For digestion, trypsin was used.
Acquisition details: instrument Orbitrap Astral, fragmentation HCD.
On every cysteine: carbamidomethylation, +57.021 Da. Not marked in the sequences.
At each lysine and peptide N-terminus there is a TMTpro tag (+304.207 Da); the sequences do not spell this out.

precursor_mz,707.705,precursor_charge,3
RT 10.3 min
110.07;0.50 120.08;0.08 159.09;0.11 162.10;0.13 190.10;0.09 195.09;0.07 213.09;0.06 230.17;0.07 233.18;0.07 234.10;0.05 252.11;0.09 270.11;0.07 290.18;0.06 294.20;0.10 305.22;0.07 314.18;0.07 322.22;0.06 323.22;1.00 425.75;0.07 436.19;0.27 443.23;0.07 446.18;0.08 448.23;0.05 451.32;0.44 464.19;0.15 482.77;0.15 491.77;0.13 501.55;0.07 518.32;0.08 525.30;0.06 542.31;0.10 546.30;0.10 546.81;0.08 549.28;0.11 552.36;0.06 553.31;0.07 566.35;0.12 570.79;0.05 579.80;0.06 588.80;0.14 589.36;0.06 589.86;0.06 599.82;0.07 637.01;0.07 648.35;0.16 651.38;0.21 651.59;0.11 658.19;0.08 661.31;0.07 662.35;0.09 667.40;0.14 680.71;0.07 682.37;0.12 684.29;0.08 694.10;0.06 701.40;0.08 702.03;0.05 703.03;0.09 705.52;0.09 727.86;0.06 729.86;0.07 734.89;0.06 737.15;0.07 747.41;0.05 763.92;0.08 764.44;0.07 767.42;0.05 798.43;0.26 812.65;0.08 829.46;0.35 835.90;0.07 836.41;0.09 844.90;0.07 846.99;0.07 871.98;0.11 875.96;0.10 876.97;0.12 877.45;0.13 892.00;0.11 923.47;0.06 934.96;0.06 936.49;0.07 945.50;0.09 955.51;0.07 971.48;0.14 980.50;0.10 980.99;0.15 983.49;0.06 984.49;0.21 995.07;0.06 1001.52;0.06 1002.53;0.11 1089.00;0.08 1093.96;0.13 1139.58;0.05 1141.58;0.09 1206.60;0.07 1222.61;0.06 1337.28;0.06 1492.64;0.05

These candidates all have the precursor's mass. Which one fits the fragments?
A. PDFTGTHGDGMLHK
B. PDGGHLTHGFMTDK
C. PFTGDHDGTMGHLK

Choose B, PDGGHLTHGFMTDK. The number of matched b and y ions is 4 for A, 12 for B and 2 for C.

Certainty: 99%
Annotated peaks: y_1 +K = 451.32, y_2 +D = 566.35, y_3 +T = 667.40, y_4 +M = 798.43, y_5 +F = 945.50, y_6 +G = 1002.53, y_7 +H = 1139.58, b_7²⁺ = 491.77, b_9²⁺ +HG = 588.80, b_10²⁺ +F = 662.35, b_11²⁺ +M = 727.86, b_13²⁺ +TD = 835.90, y_8-H2O = 1222.61, b_7-H2O²⁺ = 482.77, b_9-H2O²⁺ = 579.80, p-NH3³⁺ = 702.03, int GGH = 252.11, immonium H = 110.07, immonium F = 120.08, whole tag = 305.22